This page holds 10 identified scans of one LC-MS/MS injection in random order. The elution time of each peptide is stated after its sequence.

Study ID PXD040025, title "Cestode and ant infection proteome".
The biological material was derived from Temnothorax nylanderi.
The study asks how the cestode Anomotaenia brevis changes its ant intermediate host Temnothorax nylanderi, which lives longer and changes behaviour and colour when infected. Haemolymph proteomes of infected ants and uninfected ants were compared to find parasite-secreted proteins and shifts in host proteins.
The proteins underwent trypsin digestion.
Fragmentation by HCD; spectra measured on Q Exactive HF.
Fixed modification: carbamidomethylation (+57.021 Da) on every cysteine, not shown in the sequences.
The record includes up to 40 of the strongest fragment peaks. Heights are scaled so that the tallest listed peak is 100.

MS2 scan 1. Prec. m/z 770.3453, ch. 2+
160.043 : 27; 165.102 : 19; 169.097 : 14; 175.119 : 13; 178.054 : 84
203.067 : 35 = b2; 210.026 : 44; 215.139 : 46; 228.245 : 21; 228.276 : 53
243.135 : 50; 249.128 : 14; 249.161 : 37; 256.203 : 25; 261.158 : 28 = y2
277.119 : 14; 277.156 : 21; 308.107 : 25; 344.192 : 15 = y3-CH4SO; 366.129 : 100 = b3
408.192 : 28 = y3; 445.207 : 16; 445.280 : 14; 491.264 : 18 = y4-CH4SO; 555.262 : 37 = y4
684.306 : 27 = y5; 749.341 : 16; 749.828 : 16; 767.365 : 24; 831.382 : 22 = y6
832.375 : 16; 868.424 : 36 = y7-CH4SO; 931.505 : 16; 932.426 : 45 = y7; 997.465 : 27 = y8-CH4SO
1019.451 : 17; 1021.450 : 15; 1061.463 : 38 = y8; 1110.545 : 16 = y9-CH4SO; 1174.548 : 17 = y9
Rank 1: SDYLETFEFM(+15.99)NK (0.90)
RT: 85.8 min

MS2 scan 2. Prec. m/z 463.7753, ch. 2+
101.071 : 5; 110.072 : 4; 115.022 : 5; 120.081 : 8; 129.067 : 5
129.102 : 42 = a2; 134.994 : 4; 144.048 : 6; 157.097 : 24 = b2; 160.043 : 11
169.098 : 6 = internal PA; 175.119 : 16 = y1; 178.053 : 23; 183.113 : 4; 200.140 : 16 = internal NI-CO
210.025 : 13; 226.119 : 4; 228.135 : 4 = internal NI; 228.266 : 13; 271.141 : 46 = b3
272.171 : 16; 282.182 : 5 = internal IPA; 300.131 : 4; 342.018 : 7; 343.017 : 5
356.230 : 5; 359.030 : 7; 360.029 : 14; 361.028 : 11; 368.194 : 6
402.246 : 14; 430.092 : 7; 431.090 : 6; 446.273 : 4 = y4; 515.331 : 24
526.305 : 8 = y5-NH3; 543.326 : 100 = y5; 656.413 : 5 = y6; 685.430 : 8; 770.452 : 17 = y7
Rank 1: GVNIPALSR (0.99)
RT: 66.1 min

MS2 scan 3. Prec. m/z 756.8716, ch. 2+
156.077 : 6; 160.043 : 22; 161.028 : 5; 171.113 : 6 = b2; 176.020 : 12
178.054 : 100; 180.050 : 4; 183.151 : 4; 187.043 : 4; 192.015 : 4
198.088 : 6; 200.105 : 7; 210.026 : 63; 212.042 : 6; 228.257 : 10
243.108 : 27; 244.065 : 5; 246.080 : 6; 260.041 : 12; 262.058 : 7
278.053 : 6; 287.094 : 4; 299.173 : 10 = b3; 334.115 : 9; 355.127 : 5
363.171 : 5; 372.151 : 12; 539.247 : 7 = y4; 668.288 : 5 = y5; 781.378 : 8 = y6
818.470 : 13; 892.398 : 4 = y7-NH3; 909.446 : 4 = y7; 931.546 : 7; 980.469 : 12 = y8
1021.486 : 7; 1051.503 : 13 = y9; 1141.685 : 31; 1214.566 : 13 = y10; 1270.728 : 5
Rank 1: VAQYAAQLENYDK (0.99)
RT: 60.0 min

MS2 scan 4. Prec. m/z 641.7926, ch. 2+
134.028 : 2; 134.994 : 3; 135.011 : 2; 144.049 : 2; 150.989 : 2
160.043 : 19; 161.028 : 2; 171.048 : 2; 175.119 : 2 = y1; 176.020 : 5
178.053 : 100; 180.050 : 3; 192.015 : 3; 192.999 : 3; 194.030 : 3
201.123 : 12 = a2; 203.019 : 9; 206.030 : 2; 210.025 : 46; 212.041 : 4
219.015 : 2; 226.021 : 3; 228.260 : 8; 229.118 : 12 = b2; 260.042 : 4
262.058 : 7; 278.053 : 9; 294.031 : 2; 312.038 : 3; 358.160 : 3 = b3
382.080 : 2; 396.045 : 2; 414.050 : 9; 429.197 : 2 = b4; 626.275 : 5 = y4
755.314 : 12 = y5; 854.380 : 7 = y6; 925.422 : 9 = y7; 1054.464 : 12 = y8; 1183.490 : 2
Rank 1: VEEAVECYQR (0.99)
RT: 35.1 min

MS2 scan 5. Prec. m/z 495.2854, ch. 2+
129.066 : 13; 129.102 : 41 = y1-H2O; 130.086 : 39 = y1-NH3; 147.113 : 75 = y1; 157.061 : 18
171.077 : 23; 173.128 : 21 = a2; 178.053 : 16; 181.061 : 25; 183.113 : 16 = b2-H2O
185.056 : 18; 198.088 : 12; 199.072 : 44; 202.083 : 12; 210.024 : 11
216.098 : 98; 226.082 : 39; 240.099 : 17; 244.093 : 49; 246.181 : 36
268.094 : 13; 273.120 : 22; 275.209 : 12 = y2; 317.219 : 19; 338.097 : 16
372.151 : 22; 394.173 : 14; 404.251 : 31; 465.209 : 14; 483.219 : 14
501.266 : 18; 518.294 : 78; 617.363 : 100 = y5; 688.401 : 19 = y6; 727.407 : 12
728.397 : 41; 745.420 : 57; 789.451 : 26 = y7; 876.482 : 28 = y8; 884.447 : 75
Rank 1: LSTANDIKK (0.99)
Further peaks fit a co-eluting peptide: NEQVNSAVK, 2+, precursor 494.76. Ions: b2 244.093, y2 246.181, y3 317.219, b3 372.151, y4 404.251, y5 518.294, y7 745.420
RT: 19.3 min

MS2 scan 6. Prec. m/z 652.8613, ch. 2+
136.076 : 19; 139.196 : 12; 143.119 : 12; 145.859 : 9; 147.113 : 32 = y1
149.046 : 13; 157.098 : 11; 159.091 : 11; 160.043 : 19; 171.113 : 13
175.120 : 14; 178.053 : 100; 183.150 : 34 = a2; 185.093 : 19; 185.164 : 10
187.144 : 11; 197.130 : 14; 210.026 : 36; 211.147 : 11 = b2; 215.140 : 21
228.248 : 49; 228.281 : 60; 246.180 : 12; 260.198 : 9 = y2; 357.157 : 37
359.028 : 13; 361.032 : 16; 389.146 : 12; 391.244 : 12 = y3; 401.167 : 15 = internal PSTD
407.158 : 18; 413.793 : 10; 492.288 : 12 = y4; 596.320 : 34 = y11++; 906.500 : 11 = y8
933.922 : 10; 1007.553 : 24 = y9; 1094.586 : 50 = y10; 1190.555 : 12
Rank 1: LPSTDSVLTMLK (0.99)
RT: 95.9 min

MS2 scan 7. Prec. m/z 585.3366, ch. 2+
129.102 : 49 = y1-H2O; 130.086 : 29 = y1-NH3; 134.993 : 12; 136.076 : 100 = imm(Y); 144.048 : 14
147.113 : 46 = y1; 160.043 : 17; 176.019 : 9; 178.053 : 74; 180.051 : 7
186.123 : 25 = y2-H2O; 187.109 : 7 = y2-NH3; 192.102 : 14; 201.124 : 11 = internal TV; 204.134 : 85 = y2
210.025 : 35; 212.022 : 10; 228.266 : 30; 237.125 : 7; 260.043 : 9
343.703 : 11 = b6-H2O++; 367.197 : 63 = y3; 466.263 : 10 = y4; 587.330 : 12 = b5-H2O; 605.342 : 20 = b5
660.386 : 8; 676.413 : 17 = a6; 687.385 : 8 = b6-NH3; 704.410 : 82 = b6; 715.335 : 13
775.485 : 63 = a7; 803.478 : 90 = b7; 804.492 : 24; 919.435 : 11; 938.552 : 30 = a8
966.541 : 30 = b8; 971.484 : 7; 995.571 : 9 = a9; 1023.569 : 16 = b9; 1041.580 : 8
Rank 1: RIYATVVYGK (0.99)
RT: 44.5 min

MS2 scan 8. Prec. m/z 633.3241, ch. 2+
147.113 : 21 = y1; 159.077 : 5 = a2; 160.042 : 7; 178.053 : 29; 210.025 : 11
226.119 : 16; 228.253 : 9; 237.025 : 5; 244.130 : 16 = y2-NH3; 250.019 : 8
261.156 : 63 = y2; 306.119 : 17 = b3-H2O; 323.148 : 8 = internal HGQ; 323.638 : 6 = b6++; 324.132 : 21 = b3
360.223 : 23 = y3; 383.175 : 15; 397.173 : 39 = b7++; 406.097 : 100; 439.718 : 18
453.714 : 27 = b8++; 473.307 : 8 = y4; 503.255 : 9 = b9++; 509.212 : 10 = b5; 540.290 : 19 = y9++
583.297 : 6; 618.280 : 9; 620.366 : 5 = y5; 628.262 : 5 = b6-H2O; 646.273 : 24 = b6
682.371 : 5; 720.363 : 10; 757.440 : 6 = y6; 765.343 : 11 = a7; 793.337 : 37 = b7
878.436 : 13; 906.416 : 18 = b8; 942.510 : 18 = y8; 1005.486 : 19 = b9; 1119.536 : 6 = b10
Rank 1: GEHGQHFIVNK (0.99)
RT: 22.6 min

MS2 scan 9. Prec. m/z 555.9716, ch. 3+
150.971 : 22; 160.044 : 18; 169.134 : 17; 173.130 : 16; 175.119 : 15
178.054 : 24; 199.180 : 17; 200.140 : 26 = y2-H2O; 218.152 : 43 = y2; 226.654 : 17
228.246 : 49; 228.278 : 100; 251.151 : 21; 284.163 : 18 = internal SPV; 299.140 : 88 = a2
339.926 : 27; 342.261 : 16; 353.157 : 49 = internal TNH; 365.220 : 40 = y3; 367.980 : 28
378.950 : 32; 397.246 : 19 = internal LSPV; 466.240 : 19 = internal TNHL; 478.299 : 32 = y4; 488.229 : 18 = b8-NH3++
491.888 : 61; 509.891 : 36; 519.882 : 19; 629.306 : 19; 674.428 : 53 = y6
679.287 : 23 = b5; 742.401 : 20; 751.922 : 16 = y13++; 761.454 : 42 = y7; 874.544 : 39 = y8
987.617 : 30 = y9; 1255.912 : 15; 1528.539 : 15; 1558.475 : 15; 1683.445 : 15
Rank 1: YYTNHLLSPVLFAK (0.99)
RT: 88.7 min

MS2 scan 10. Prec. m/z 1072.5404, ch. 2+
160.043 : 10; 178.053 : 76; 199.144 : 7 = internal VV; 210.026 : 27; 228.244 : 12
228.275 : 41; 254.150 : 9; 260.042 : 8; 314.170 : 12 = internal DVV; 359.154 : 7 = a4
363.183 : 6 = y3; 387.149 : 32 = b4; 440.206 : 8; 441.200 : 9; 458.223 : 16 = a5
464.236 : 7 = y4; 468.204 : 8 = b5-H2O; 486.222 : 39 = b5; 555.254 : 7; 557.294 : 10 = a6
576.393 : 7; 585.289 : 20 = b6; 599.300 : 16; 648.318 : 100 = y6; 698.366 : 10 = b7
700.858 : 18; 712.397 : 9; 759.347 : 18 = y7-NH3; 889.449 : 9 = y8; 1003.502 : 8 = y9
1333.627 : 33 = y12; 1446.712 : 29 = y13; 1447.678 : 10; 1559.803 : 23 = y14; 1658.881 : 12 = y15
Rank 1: VGDDVVILSNENLQPSTTDK (0.99)
RT: 80.1 min